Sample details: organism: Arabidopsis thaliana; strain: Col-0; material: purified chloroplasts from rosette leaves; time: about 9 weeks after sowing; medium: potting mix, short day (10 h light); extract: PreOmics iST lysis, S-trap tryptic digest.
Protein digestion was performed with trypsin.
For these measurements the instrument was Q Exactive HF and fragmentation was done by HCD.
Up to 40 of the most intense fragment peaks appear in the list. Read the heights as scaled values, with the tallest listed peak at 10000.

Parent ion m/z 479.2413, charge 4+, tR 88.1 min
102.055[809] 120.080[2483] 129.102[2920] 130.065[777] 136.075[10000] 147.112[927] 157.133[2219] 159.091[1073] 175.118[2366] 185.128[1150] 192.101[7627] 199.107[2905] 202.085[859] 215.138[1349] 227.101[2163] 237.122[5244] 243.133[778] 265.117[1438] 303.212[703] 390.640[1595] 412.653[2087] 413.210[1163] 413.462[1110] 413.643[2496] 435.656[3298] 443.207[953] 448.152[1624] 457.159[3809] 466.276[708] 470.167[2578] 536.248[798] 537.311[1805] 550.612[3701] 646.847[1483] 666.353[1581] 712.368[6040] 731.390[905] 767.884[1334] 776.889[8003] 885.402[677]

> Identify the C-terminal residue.
Arginine (R).

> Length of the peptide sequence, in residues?
Length: 15 residues.

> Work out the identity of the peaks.
y1 +R: 175.118
y2 +K: 303.212
y3 +Y: 466.276
y4 +A: 537.311
y5 +E: 666.353
y10++: 646.847
y11++ +M: 712.368
y12++ +E: 776.889
y13+++ +P: 550.612
y13++++: 413.210
b2 +YT: 265.117
y12-H2O++: 767.884
a2: 237.122
TP internal: 199.107
PE internal: 227.101
immonium E: 102.055
immonium Y: 136.075
y13++++ 13C: 413.462

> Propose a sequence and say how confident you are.
YTPEMLREEVEAYKR (high, 99%)